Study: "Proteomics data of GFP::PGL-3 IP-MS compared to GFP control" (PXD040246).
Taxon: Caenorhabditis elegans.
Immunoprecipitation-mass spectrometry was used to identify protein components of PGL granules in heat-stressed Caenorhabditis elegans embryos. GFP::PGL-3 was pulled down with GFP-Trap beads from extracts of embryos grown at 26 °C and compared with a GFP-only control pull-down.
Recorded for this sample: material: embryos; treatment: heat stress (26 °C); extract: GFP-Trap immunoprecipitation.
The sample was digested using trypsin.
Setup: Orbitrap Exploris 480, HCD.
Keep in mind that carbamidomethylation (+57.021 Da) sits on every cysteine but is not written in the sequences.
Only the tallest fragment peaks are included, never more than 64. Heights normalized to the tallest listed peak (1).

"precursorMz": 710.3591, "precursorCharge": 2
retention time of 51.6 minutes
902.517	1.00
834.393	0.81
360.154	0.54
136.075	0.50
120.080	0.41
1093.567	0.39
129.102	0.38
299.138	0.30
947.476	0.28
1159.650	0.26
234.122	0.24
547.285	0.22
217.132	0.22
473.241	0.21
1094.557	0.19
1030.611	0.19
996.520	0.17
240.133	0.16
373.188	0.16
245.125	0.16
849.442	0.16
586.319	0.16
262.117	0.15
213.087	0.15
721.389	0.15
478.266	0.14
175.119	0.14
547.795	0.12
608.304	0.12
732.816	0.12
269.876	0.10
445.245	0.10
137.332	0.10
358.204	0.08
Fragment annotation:
120.080 imm F
129.102 y1-H2O+
213.087 b2+
360.154 b3+
445.245 a4+
473.241 b4+
478.266 y4+
547.285 y5-H2O+
586.319 b5+
834.393 y8+
947.476 y9+
Sequence: DPFLLPDGSPSFK 90%
Mods: none
Molecular formula: C67H98N14O20
Matched intensity: 40%
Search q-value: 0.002
Organism: Caenorhabditis elegans
Residues whose order the peaks leave open: D1-P2, P6-S9, P10-K13